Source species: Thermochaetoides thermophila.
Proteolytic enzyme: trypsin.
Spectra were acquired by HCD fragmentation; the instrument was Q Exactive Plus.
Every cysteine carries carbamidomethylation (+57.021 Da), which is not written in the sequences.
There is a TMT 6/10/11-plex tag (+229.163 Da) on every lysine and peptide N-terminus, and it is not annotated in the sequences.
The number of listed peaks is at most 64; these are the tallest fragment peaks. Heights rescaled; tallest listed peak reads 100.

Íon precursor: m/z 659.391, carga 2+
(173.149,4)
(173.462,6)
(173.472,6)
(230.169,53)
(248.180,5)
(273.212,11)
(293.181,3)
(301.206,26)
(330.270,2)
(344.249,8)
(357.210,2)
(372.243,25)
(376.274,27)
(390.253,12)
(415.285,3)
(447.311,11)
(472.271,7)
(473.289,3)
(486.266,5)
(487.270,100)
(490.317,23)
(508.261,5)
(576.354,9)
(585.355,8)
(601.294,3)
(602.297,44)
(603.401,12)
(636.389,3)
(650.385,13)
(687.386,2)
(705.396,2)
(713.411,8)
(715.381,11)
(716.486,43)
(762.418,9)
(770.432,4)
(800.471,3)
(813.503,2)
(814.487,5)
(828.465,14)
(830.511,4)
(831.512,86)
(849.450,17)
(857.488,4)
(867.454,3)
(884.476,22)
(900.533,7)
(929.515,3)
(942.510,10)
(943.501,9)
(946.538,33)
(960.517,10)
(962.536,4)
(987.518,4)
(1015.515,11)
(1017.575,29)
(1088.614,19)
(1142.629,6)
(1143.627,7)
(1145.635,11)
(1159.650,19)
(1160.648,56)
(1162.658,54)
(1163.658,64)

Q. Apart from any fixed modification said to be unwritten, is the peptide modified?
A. Yes, the peptide has deamidation on N3.

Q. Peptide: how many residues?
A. Its length is 8 residues.

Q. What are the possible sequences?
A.
1) AAN(deam)DLLNK, 99%

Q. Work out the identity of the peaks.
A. 230.169: tag ion; 273.212: a1; 301.206: b1; 344.249: a2; 372.243: b2; 376.274: y1; 473.289: y2-NH3; 487.270: b3; 490.317: y2; 602.297: b4; 603.401: y3; 650.385: precursor-H2O(2+); 687.386: a5; 715.381: b5; 716.486: y4; 800.471: a6; 813.503: y5-H2O; 814.487: y5-NH3; 828.465: b6; 831.512: y5; 929.515: y6-NH3; 942.510: b7; 946.538: y6; 1017.575: y7

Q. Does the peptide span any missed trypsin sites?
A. It has none.

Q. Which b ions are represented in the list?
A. b1, b2, b3, b4, b5, b6 and b7.

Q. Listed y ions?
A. y1, y2, y3, y4, y5, y6 and y7.